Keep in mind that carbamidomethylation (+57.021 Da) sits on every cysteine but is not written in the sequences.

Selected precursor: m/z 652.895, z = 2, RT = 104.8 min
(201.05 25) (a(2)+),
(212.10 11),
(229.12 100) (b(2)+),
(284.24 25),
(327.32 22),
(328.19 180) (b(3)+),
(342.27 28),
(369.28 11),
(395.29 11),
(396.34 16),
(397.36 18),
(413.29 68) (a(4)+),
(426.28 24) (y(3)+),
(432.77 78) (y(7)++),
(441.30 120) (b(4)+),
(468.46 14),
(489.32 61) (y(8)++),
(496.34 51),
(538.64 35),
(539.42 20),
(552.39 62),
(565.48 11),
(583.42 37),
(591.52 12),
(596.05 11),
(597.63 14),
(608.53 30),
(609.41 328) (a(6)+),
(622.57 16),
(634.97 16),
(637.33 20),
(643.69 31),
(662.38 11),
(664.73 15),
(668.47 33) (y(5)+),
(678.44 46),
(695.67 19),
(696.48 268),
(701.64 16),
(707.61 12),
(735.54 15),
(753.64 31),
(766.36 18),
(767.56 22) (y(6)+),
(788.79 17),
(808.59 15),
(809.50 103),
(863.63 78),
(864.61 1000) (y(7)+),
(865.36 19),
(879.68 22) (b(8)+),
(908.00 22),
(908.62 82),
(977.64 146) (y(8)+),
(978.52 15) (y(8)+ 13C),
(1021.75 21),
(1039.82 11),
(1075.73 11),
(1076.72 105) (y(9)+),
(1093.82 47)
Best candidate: VEVLPVEIQIR(+10.01)
Reliability: confident, 99%
Formula: C53[13C]6H103N11[15N]4O17
Calculated monoisotopic mass: 1303.7739 Da
Bond coverage: 6 of 10
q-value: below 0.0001
From protein: Uncharacterized protein (NWMN_2405, A0A0H3KAI5)
Protein's organism: Staphylococcus aureus
Stretches of unproven order: V1-E2, E7-I8, Q9-R11

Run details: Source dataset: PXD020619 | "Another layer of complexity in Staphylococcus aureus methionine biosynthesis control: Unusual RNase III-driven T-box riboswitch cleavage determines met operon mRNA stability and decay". Sample origin: Staphylococcus aureus subsp. aureus str. Newman. The peptides result from digestion with trypsin. Fragmentation used: CID. MS2 resolution: low (0.5 m/z tolerance).